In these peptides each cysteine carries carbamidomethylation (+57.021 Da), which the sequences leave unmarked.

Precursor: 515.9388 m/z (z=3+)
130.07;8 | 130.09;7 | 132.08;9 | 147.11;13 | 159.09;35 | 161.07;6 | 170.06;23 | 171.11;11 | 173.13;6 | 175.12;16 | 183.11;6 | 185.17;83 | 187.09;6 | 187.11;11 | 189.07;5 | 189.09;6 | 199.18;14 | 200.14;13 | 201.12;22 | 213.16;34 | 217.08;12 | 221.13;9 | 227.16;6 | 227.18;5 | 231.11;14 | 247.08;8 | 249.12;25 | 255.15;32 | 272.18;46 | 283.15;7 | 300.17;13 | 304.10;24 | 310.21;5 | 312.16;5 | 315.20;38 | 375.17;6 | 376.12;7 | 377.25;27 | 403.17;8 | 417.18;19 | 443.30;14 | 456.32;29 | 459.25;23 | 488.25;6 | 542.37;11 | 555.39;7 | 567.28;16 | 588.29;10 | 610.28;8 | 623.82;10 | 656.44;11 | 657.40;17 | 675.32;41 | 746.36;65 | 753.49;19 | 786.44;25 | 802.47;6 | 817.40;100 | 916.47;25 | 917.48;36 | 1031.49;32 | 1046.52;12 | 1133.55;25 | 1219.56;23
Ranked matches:
1. WLLSEMEDVKPAK (99%)
Intensity explained: 30% | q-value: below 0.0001 | Residues the ladder does not order: W1-L2, P11-A12
Marked peaks:
130.09 y1-17
147.11 y1
159.09 W immonium
201.12 y2-17
272.18 a2
300.17 b2
315.20 y3
376.12 MED internal
443.30 y4
459.25 y8^2+
542.37 y5
567.28 y10^2+
623.82 y11^2+
657.40 y6
786.44 y7
917.48 y8
1046.52 y9
1133.55 y10
Further peaks fit a co-eluting peptide: IVIGMDVAASEFHR, charge 3, m/z 515.60; its peaks: y1 175.12, b2 213.16, y4 588.29, y5 675.32, y6 746.36, y7 817.40, y8 916.47, y9 1031.49, y11 1219.56

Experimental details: Sample from Zalophus californianus. Experimental condition: material: cerebrospinal fluid; setting: stranded animals in rehabilitation, collected post-mortem. Digest: trypsin. Mass spectrometer used: Orbitrap Fusion Lumos.